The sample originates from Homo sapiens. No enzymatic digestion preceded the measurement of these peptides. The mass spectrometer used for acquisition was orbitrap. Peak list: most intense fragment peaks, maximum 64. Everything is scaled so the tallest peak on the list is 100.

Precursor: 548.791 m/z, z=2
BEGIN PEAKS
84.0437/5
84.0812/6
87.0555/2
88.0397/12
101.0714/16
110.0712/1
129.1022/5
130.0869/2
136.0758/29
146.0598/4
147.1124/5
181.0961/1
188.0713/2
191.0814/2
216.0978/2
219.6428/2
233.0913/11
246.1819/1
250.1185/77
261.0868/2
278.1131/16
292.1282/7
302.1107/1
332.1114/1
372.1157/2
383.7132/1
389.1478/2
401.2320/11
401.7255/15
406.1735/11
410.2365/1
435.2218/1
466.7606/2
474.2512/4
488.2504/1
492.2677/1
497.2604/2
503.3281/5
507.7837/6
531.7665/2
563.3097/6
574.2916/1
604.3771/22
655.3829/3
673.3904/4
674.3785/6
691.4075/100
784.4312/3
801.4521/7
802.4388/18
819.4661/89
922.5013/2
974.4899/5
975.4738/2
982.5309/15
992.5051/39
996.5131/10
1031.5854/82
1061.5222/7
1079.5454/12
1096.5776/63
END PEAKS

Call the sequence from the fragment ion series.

Precursor m/z = 548.791, charge = 2+, neutral mass = 1095.567 Da.

y ladder, read from the C-terminal end, beginning with water plus a proton (19.018):
y1 147.1124: +128.0946 = K
y2 246.1819: +99.0695 = V
y4 503.3281: +257.1462 = a mass that would fit E + K, or R + T
y5 604.3771: +101.0490 = T
y6 691.4075: +87.0304 = S
y7 819.4661: +128.0586 = Q
y8 982.5309: +163.0648 = Y
Mass difference, last y ion to MH+: 114.04 = N

b series, read from the N-terminus, starting from a proton (1.007):
b2 278.1131: +277.1058 = a mass that would fit N + Y
b3 406.1735: +128.0604 = Q

Putting the steps together: NYQST[257.1462 Da]VK. This is not a full sequence.

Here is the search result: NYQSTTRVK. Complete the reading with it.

TR weighs 257.149, for the gap of 257.1462.
Peptide mass: 1095.567 Da (calculated).

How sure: 99%
Ion assignments: 147.1124 -> y1 | 246.1819 -> y2 | 503.3281 -> y4 | 604.3771 -> y5 | 691.4075 -> y6 | 819.4661 -> y7 | 410.2365 -> y7 2+ | 982.5309 -> y8 | 278.1131 -> b2 | 406.1735 -> b3 | 129.1022 -> y1-H2O | 130.0869 -> y1-NH3 | 674.3785 -> y6-NH3 | 801.4521 -> y7-H2O | 802.4388 -> y7-NH3 | 401.2320 -> y7-H2O 2+ | 401.7255 -> y7-NH3 2+ | 261.0868 -> b2-NH3 | 389.1478 -> b3-NH3 | 87.0555 -> a1 | 250.1185 -> a2 | 1096.5776 -> parent | 216.0978 -> int QS | 292.1282 -> int YQ | 84.0437 -> Q-NH3 immonium | 84.0812 -> K-NH3 immonium | 101.0714 -> Q immonium | 136.0758 -> Y immonium